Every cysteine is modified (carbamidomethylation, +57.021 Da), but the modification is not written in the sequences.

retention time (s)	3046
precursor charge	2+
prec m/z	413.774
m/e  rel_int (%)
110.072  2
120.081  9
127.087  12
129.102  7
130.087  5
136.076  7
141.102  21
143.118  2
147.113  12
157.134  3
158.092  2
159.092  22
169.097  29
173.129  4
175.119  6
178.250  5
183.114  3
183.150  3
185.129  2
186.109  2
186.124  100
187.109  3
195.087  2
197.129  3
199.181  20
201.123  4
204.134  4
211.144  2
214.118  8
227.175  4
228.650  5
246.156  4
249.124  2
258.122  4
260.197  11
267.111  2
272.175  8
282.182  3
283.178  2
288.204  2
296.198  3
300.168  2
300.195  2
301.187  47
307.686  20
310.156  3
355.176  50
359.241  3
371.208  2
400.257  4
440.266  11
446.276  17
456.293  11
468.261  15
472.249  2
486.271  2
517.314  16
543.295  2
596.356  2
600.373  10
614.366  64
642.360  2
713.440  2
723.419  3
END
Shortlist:
1. LLSLVPGK (very strong)
Elemental formula: C39H71N9O10
Intensity explained: 34%
Cleavages seen: 5 of 7
Order not shown by the fragments: S3-L4
Matched peaks: 129.102 [y1-H2O] | 130.087 [y1-NH3] | 147.113 [y1] | 186.124 [y2-H2O] | 187.109 [y2-NH3] | 199.181 [a2] | 204.134 [y2] | 227.175 [b2] | 283.178 [y3-H2O] | 296.198 [b3-H2O] | 301.187 [y3] | 400.257 [y4] | 600.373 [y6]

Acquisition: Source organism: Moorella thermoacetica ATCC 39073. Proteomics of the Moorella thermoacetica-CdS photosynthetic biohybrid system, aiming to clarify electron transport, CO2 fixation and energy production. Recorded for this sample: strain: ATCC 39073. The protein sample was treated with trypsin for digestion. Run on Orbitrap Fusion Lumos, fragmented with HCD.